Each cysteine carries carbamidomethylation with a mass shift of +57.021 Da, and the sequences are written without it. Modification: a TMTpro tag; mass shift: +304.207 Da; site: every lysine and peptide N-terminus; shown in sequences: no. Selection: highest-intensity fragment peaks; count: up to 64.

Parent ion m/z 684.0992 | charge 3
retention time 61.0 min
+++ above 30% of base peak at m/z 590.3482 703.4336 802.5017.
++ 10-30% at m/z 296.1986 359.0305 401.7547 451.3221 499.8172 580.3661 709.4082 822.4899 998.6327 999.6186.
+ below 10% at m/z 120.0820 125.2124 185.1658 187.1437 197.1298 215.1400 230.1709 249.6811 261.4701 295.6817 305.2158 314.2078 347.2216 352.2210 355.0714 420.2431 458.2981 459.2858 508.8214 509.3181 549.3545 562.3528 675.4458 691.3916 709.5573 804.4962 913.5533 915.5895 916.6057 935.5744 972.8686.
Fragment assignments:
451.3221 → y1 +K
580.3661 → y2 +E
709.4082 → y3 +E
822.4899 → y4 +L
935.5744 → y5 +L
420.2431 → b1 +D
590.3482 → b3 +VA
703.4336 → b4 +L
802.5017 → b5 +V
915.5895 → b6 +L
691.3916 → y3-18
459.2858 → y5-18^2
508.8214 → y6-18^2
509.3181 → y6-17^2
998.6327 → b7-18
562.3528 → a3
187.1437 → int LT-28
197.1298 → int LT-18
215.1400 → int LT
296.1986 → int VLT-18
314.2078 → int VLT
305.2158 → tag ion
Ranking:
- DVALVLTVLLEEK, firm, 99%
Precursor mass error: +8.5 ppm
Matched intensity: 74%
Backbone bonds with an ion: 10 of 12
Order taken from the database: V2-A3, T7-V8

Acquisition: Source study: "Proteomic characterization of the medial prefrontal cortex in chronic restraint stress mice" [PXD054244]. The sample was obtained from Mus musculus. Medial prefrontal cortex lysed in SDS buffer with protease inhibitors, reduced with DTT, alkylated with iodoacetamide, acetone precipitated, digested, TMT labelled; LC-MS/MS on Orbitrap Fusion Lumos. Recorded for this sample: material: medial prefrontal cortex. Cleavage enzyme: trypsin. Instrument: Orbitrap Fusion Lumos.